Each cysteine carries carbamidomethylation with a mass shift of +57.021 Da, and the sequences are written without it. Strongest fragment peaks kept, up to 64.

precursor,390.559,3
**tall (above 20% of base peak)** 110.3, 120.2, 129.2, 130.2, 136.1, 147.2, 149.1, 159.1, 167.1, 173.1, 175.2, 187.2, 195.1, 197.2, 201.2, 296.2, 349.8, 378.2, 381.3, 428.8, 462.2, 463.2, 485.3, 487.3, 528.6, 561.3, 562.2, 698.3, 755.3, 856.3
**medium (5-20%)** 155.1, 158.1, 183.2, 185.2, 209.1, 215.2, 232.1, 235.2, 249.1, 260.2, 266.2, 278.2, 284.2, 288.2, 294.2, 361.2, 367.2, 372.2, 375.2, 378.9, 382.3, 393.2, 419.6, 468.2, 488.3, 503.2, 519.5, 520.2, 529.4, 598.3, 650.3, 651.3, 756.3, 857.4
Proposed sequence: LSLTGHVSTVR
Posterior probability: 99%
Calculated mass: 1168.6564 Da
Intensity explained: 48%
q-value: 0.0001
Measured neutral mass: 1168.655 Da
Stretches of unproven order: T9-V10
Peak labels:
| m/z | ion |
|---|---|
| 175.2 | y1+ |
| 375.2 | y3+ |
| 462.2 | y4+ |
| 561.3 | y5+ |
| 698.3 | y6+ |
| 349.8 | y6++ |
| 755.3 | y7+ |
| 378.2 | y7++ |
| 856.3 | y8+ |
| 428.8 | y8++ |
| 485.3 | y9++ |
| 528.6 | y10++ |
| 201.2 | b2+ |
| 173.1 | a2+ |
| 296.2 | b3-H2O+ or b6-H2O++ |
| 110.3 | Imm-H |
| 463.2 | y4+ 13C |
| 562.2 | y5+ 13C |
| 756.3 | y7+ 13C |
| 857.4 | y8+ 13C |

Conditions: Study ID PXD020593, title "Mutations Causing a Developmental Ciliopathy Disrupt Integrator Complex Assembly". Organisms in this study: Drosophila melanogaster and Homo sapiens. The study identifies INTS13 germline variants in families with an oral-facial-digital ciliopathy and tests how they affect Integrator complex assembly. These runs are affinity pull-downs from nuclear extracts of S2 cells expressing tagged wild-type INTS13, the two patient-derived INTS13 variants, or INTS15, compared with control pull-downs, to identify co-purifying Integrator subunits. Recorded for this sample: strain: S2. enzyme=trypsin. For these measurements the instrument was Orbitrap Fusion. Low-resolution MS/MS; allow 0.5 m/z on fragment masses.